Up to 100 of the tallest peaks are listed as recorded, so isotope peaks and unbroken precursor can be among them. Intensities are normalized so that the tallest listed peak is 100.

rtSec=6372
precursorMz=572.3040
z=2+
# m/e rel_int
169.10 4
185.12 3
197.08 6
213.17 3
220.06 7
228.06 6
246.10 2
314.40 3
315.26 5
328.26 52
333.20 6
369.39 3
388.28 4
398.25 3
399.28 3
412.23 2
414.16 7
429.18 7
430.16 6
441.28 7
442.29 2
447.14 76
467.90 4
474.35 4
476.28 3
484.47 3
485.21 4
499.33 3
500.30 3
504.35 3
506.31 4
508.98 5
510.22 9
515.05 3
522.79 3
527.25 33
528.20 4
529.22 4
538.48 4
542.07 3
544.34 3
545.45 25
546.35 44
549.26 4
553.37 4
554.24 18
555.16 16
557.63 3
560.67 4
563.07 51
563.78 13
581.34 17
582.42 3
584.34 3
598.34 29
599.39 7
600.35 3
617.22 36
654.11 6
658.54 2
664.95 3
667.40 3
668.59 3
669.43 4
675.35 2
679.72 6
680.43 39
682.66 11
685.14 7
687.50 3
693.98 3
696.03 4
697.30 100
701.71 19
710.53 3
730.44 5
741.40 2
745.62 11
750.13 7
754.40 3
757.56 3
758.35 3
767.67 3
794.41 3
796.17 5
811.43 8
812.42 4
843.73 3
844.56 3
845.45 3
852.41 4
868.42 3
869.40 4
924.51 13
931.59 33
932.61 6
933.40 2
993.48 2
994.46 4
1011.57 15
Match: AIDNLAVNLSN
Match confidence: 99%
Theoretical neutral mass: 1142.5932 Da; Precursor mass error: +0.3 ppm; Specificity: one end was not made by the enzyme
Fragment matches: b2 = 185.12, y2 = 220.06, y3 = 333.20, b4 = 414.16, y4-H2O = 429.18, y4 = 447.14, b5-NH3 = 510.22, b5 = 527.25, y5-NH3 = 529.22, y5 = 546.35, prec-H2O^2 = 563.07, b6-NH3 = 581.34, b6-NH3 iso1 = 582.42, b6 = 598.34, y6 = 617.22, b7 = 697.30, y7 = 730.44, b8-NH3 = 794.41, b8 = 811.43, b8 iso1 = 812.42, b9 = 924.51, b10-H2O = 993.48, b10-NH3 = 994.46, b10 = 1011.57

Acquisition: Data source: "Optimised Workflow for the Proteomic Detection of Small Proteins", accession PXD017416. Sample conditions: organism: Bacillus subtilis; strain: 168 trp+; material: cells; extract: Arg-C digest; method: LTQ Orbitrap Elite, CID. Fragment ions were generated by CID. Low-resolution MS/MS; allow 0.5 m/z on fragment masses.